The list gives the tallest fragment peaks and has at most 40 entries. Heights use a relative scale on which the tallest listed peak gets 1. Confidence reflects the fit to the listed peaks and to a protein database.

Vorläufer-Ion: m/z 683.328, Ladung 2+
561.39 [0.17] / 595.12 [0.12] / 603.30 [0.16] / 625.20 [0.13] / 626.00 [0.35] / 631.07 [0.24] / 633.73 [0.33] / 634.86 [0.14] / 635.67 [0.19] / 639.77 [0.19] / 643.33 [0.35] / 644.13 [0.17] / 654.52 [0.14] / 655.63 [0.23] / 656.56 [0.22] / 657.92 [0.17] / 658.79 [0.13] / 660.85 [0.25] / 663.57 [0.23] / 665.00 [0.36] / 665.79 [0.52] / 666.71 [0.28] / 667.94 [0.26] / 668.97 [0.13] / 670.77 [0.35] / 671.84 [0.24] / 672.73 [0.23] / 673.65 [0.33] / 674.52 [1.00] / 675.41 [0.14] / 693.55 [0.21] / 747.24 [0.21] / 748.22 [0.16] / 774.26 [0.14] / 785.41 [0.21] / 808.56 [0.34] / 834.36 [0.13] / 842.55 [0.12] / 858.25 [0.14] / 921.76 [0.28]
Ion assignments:
y6 693.55
y7 +D 808.56
y8 +L 921.76
y11²⁺ +EAE 626.00
precursor-H2O²⁺ 674.52
Candidate sequences:
1) DEAELDTTTSKR (prob. 99%)
PTMs: none
Molecular formula: C54H92N16O25
Monoisotopic mass: 1364.6420 Da
Share of listed intensity explained: 22%
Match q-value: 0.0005
Neutral mass: 1364.641 Da
Order not fixed by the main ion series: E2-E4, T7-R12

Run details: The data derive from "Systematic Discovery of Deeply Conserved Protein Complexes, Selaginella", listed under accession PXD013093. Sample species: Selaginella moellendorffii. Sample details: run type: fraction series; material: green tissue; extract: native protein extract, size exclusion chromatography; fraction: SEC fraction 06. Cleavage enzyme: trypsin. The spectra were recorded on Orbitrap Fusion Lumos. Fragment m/z values are accurate only to about 0.5.